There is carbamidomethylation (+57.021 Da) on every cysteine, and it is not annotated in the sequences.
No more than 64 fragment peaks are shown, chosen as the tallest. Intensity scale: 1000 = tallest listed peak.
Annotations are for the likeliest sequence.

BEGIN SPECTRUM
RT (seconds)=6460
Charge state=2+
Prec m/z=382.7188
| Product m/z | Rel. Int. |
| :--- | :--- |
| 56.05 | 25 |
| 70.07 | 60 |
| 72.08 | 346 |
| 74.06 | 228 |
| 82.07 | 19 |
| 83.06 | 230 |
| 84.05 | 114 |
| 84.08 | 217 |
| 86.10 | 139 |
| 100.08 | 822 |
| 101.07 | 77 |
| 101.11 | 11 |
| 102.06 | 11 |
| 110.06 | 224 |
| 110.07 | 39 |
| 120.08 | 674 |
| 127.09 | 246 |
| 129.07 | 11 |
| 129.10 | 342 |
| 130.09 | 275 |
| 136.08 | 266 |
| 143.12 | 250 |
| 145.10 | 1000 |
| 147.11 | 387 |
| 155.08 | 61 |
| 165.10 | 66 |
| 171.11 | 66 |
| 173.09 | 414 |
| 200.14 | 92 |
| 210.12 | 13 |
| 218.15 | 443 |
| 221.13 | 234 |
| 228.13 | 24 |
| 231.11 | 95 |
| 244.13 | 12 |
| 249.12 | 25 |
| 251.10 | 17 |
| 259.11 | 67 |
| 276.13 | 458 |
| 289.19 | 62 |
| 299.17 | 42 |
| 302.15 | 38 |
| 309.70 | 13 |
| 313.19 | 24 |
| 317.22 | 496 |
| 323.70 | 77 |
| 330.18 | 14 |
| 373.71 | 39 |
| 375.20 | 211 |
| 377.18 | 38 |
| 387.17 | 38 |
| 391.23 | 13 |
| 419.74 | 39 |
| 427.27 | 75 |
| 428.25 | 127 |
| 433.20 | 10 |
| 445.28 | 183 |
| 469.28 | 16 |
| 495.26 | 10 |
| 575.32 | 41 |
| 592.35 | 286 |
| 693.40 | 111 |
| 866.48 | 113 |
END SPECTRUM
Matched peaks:
y1	147.11
y2	218.15
y3	317.22
y4	445.28
y5	592.35
y6	693.40
b2	173.09
y1-H2O	129.10
y1-NH3	130.09
y2-H2O	200.14
y4-H2O	427.27
y4-NH3	428.25
y5-NH3	575.32
b2-H2O	155.08
b3-H2O	302.15
a2	145.10
precursor-H2O^2	373.71
int(VA-CO)	143.12
int(VA)	171.11
int(TF-CO)	221.13
int(QV)	228.13
int(TF-H2O)	231.11
int(TF)	249.12
int(FQ)	276.13
int(QVA)	299.17
int(FQV)	375.20
int(TFQ)	377.18
Imm-V	72.08
Imm-T	74.06
Imm-Q-NH3	84.05
Imm-K-NH3	84.08
Imm-Q	101.07
Imm-K	101.11
Imm-F	120.08
Top candidate: ATFQVAK
Posterior probability: 99%
Other candidates: none close
Mods: none | Explained intensity: 74% | Backbone bonds with an ion: 6 of 6 | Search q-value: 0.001 | Protein: RutC family protein HP_0944 (HP_0944, O25598) | Position in protein: 104-110 | Taxon: Helicobacter pylori | Residues whose order the peaks leave open: none

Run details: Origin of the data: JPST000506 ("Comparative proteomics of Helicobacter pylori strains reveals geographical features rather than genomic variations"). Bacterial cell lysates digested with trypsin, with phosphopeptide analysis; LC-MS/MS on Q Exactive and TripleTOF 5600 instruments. Recorded for this sample: organism: Helicobacter pylori. The proteins were cleaved with trypsin.